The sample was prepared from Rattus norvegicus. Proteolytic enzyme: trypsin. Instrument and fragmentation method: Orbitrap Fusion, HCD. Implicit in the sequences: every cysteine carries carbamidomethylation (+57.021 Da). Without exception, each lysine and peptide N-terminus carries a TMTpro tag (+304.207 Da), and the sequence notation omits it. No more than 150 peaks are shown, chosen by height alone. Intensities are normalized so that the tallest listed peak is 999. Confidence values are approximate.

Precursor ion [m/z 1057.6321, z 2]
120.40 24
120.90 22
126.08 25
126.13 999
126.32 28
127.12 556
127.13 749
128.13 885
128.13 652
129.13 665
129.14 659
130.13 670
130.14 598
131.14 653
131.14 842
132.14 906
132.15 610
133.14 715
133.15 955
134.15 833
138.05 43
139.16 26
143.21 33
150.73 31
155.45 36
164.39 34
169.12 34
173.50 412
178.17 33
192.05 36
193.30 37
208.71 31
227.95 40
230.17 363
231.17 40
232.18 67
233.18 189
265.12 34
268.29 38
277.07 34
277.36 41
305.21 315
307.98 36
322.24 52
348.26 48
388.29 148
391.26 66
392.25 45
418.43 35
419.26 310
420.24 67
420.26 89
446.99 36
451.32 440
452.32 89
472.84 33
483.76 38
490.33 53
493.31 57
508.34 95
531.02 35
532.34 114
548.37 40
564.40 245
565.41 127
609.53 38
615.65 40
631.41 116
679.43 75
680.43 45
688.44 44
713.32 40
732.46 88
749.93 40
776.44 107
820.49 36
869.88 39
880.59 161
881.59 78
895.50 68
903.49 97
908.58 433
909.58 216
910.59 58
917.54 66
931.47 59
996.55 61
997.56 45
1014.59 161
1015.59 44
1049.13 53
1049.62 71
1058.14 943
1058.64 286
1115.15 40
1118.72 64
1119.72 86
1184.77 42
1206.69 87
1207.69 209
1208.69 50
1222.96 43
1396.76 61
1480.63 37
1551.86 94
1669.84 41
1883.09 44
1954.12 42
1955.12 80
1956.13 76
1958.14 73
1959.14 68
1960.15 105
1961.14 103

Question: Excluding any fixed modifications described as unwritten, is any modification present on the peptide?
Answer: None to report.

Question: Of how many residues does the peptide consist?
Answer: The peptide is 11 residues long.

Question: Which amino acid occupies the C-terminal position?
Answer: Residue: lysine (K).

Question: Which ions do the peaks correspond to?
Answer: 451.32 = y1+ | 564.40 = y2+ | 679.43 = y3+ | 895.50 = y5+ | 996.55 = y6+ | 1206.69 = y8+ | 419.26 = b1+ | 908.58 = b3+ | 1118.72 = b5+ | 391.26 = a1+ | 880.59 = a3+ | 305.21 = cleaved tag | 126.13 = reporter | 127.12 = reporter | 127.13 = reporter | 128.13 = reporter | 128.13 = reporter | 129.13 = reporter | 129.14 = reporter | 130.13 = reporter | 130.14 = reporter | 131.14 = reporter | 131.14 = reporter | 132.14 = reporter | 132.15 = reporter | 133.14 = reporter | 133.15 = reporter | 134.15 = reporter | 420.26 = b1+ iso1 | 452.32 = y1+ iso1 | 565.41 = y2+ iso1 | 680.43 = y3+ iso1 | 881.59 = a3+ iso1 | 909.58 = b3+ iso1 | 910.59 = b3+ iso2 | 997.56 = y6+ iso1 | 1119.72 = b5+ iso1

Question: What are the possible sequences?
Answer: NGKPITSEDIK, 0.99

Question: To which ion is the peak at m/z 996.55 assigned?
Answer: The peak at m/z 996.55 is the ion y6+, which here means the last 6 residues (TSEDIK), charge 1+.

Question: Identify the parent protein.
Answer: ATP-dependent 6-phosphofructokinase, muscle type (Pfkm, P47858), residues 270 to 280.

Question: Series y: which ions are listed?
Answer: y1, y2, y3, y5, y6 and y8.